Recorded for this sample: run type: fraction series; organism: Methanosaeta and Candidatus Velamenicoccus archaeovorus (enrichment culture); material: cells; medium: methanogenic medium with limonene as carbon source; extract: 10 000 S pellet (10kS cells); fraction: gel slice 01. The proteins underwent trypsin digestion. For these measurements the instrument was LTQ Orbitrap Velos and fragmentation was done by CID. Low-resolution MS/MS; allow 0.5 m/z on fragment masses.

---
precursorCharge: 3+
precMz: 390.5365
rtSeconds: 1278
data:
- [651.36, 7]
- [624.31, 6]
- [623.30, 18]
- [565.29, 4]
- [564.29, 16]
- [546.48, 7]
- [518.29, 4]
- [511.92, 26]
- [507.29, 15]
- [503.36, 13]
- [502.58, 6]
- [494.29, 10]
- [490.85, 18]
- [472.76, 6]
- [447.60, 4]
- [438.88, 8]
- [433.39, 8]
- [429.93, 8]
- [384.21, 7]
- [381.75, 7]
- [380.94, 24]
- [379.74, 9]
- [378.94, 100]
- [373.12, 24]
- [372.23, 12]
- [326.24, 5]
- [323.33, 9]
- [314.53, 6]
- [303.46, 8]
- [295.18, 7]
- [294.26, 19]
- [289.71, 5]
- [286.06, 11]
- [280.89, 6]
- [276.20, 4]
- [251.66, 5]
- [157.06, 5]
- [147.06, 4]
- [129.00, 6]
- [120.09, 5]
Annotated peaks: 147.06 y1; 294.26 y2; 507.29 y4; 564.29 y5; 651.36 y6; 326.24 y6^2; 511.92 y9^2; 373.12 b3-18; 323.33 b6-18^2; 438.88 b8^2 or y8-18^2; 565.29 y5 M+1
Best candidate: FKDQSGNVFK, probability 99%
Molecular formula: C53H80N14O16
Calculated mass: 1168.5877 Da
Error: -0.0 ppm
Bonds covered: 6 of 9
Precursor neutral mass: 1168.588 Da